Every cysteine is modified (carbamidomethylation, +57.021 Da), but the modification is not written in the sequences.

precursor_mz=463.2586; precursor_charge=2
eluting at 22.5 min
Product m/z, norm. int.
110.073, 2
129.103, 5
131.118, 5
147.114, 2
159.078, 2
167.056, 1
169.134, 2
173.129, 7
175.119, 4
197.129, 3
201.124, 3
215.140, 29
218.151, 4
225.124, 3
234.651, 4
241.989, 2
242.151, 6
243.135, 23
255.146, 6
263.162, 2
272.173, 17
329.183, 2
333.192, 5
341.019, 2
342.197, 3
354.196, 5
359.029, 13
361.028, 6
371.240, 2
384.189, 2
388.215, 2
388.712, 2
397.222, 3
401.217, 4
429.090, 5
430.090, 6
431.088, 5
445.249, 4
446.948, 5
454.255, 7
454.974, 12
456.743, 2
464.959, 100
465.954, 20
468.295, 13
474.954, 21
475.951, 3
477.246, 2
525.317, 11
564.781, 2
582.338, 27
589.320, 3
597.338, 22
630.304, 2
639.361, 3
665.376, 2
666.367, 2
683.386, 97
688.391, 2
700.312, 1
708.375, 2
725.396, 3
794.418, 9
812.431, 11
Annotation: [(175.119, "y1"), (272.173, "y2"), (371.240, "y3"), (468.295, "y4"), (234.651, "y4++"), (525.317, "y5"), (263.162, "y5++"), (582.338, "y6"), (683.386, "y7"), (342.197, "y7++"), (812.431, "y8"), (243.135, "b2"), (255.146, "y2-NH3"), (665.376, "y7-H2O"), (333.192, "y7-H2O++"), (794.418, "y8-H2O"), (225.124, "b2-H2O"), (215.140, "a2"), (454.255, "parent-H2O++"), (159.078, "int(TG)"), (169.134, "int(PV-CO)"), (197.129, "int(PV)")]
Putative peptide: LQ[Deamidated]TGGPVPR
Estimated confidence: 0.99
Mods: deamidation on Q2; Calculated monoisotopic mass: 924.5029 Da; Share of listed intensity explained: 48%; Bonds covered: 8 of 8

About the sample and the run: Biological source: Homo sapiens. Digestion enzyme: trypsin. Fragmentation by HCD.